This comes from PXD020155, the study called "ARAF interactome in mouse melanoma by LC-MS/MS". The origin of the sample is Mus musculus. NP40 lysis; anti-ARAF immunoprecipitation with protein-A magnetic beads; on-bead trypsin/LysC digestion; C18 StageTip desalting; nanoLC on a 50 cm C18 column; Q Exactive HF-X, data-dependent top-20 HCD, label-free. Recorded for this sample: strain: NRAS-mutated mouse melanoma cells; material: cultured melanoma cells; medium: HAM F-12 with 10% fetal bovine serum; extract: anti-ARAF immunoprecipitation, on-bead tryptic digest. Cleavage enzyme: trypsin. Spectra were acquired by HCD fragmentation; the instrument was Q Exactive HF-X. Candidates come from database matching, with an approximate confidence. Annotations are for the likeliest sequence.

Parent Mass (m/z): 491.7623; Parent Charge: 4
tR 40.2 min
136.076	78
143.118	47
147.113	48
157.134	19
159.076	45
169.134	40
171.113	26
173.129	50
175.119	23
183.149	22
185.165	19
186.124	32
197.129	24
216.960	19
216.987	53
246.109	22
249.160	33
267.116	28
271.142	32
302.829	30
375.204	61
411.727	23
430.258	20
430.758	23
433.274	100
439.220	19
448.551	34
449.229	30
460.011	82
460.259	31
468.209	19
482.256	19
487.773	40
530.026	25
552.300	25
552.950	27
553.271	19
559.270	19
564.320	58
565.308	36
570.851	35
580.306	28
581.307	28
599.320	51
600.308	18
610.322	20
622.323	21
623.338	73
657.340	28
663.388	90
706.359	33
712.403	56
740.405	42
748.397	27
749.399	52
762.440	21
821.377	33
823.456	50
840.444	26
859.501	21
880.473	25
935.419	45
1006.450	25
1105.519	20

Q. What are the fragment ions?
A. 147.113 = y1, 433.274 = y4, 564.320 = y5, 663.388 = y6, 762.440 = y7, 859.501 = y8, 430.258 = y8(2+), 487.773 = y9(2+), 623.338 = y12(2+), 748.397 = y14(2+), 840.444 = y16(2+), 622.323 = y18(3+), 171.113 = b2, 1105.519 = b11, 553.271 = b11(2+), 143.118 = a2

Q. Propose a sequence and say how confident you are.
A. VANPSHLEAADPVVMGKTK - 0.99